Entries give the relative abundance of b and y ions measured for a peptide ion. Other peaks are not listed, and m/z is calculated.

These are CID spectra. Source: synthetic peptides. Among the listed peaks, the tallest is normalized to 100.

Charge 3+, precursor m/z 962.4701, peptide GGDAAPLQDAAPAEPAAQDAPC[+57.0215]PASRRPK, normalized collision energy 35
'372.151': 4 b5, '469.204': 1 b6, '534.790': 2 y9++, '570.309': 18 y10++, '582.288': 2 b7,
'627.822': 2 y11++, '691.852': 2 y12++, '710.347': 2 b8, '727.370': 1 y13++, '762.889': 6 y14++,
'811.490': 26 y7, '825.374': 5 b9, '875.936': 4 y16++, '896.411': 19 b10, '911.455': 2 y17++,
'995.500': 22 y19++, '1031.018': 32 y20++, '1088.532': 31 y21++, '1135.538': 1 b13, '1139.610': 13 y10,
'1152.561': 16 y22++, '1209.103': 4 y23++, '1257.630': 100 y24++, '1264.580': 2 b14, '1293.148': 5 y25++,
'1746.793': 3 b19

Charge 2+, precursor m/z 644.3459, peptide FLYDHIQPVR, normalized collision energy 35
'261.160': 18 b2, '338.658': 12 b5++, '371.240': 62 y3, '375.224': 32 y6++, '395.200': 8 b6++,
'424.223': 15 b3, '432.738': 15 y7++, '459.229': 2 b7++, '499.299': 45 y4, '507.756': 8 b8++,
'514.270': 100 y8++, '539.250': 18 b4, '557.290': 10 b9++, '570.812': 40 y9++, '612.383': 88 y5,
'676.309': 15 b5, '749.442': 43 y6, '789.393': 48 b6, '864.469': 27 y7, '917.452': 32 b7,
'1014.504': 5 b8, '1027.532': 25 y8, '1113.573': 15 b9, '1140.616': 2 y9

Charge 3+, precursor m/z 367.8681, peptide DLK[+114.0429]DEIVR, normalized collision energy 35
'175.119': 9 y1, '194.139': 7 y3++, '229.118': 32 b2, '236.132': 14 b3++, '258.661': 2 y4++,
'274.187': 62 y2, '293.645': 9 b4++, '316.174': 12 y5++, '358.167': 30 b5++, '387.271': 55 y3,
'414.709': 17 b6++, '437.243': 100 y6++, '471.256': 10 b3, '516.314': 10 y4, '586.283': 4 b4,
'631.341': 9 y5, '715.326': 9 b5